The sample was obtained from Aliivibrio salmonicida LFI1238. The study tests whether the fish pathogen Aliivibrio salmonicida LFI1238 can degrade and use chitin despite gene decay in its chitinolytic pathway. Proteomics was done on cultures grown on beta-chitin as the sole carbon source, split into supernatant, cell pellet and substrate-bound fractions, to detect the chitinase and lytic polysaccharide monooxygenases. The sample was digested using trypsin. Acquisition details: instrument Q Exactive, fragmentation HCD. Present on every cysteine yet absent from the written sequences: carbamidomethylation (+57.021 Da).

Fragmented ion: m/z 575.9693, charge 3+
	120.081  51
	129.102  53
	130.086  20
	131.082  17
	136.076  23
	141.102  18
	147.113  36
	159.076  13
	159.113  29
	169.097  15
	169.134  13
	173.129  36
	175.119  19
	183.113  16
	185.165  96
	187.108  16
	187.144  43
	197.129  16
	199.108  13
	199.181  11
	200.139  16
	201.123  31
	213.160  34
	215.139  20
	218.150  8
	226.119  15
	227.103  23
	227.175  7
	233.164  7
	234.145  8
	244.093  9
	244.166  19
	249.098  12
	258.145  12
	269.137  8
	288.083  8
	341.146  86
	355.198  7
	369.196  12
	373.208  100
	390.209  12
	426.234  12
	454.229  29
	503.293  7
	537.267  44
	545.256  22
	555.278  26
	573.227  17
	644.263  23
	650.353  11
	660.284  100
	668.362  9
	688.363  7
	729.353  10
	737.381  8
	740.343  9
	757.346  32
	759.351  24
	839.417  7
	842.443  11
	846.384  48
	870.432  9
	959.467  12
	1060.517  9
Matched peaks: 129.10 y1-H2O; 130.09 y1-NH3; 147.11 y1; 185.17 a2; 187.11 y3^2; 213.16 b2; 226.12 internal-PAG; 244.09 internal-AGD; 258.15 y2-H2O; 288.08 internal-N(deam)GD; 341.15 internal-PAGD; 355.20 y3-H2O; 373.21 y3; 454.23 internal-PAGDI; 545.26 y5; 555.28 internal-PAGDIT; 660.28 y6; 759.35 y7; 846.38 y8; 959.47 y9; 1060.52 y10
Candidate peptides:
1. LVPAGDITISVN(deam)GDPEK 99%
Formula: C75H124N18O28; Mass error: +1.6 ppm; Explained intensity: 51%; Source protein: Na(+)-translocating NADH-quinone reductase subunit F (nqrF, B6EIC8); Order not fixed by the main ion series: L1-V2, P3-I7, G13-D14, P15-E16